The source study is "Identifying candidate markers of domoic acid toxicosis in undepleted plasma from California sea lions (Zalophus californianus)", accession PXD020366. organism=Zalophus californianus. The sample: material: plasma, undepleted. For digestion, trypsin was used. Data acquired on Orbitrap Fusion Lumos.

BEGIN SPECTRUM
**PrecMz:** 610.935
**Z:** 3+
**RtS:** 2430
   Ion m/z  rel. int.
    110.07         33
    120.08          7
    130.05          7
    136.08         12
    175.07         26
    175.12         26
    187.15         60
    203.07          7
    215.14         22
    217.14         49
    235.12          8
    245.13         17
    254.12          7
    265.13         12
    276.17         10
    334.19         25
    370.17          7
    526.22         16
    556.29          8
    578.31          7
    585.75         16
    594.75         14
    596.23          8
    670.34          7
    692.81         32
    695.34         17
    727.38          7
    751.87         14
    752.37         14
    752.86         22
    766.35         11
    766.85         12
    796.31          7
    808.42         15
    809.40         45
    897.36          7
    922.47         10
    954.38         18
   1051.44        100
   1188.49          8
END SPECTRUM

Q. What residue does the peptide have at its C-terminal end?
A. The residue is arginine (R).

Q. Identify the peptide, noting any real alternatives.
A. DSPFPVHPGTAEC(+57.02)C(+57.02)TR
Confidence: near certain
Could also be: none

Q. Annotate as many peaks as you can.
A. 175.12 is y1; 276.17 is y2; 596.23 is y4; 796.31 is y6; 897.36 is y7; 954.38 is y8; 1051.44 is y9; 526.22 is y9^2+; 1188.49 is y10; 594.75 is y10^2+; 692.81 is y12^2+; 766.35 is y13^2+; 203.07 is b2; 585.75 is y10-H2O^2+; 175.07 is a2; 217.14 is internal PF-CO; 235.12 is internal HP; 245.13 is internal PF; 334.19 is internal PVH; 578.31 is internal PFPVH; 110.07 is imm(H); 120.08 is imm(F); 766.85 is y13^2+ M+1

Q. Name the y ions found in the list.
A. y1, y2, y4, y6, y7, y8, y9, y10, y12 and y13.

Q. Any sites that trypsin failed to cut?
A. There are none.

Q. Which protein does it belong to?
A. Vitamin D-binding protein (GC, A0A6J2DNB7), residues 113 to 128.